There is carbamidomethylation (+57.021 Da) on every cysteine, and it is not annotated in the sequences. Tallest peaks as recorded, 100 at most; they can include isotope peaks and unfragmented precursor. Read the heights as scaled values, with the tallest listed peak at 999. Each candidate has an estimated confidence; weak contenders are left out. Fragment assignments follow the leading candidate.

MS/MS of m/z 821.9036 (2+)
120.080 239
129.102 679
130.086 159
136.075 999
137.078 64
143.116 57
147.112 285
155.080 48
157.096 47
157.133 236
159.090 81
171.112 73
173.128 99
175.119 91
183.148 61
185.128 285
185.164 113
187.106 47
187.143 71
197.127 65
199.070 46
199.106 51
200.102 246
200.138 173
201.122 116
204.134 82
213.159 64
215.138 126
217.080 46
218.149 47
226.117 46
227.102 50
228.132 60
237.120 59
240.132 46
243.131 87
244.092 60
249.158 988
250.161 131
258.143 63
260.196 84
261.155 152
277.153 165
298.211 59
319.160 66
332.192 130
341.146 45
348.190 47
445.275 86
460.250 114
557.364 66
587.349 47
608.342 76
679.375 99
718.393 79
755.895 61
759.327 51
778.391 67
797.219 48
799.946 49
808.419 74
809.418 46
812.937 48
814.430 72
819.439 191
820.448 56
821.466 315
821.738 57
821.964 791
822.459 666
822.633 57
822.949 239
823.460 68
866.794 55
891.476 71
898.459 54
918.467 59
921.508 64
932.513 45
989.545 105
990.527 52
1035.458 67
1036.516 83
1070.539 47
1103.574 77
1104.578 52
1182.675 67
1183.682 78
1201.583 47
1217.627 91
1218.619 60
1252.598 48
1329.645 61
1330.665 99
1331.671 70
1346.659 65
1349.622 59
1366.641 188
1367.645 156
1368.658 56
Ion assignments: y2 +KN at 261.155; y3 +A at 332.192; y4 +L at 445.275; y5 +Y at 608.342; y6 +A at 679.375; y7 +E at 808.419; y8 +L at 921.508; y11 +SED at 1252.598; y13 +GG at 1366.641; b2 +YI at 277.153; b10 at 1035.458; y13-NH3 at 1349.622; a2 at 249.158; internal-IGG at 228.132; internal-AYL at 348.190; imm Y at 136.075; imm Y iso1 at 137.078; a2 iso1 at 250.161; y7 iso1 at 809.418; y13 iso1 at 1367.645; y13 iso2 at 1368.658
Candidate: YIGGSEDLEAYLAKN
Estimated confidence: 0.99
Not ruled out: none
PTMs: none; Molecular formula: C73H111N17O26; Cleavages seen: 9 of 14

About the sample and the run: Conditions of this sample: organism: Homo sapiens; material: dental calculus (archaeological). The proteins underwent trypsin digestion. Acquisition details: instrument Q Exactive Plus, fragmentation HCD.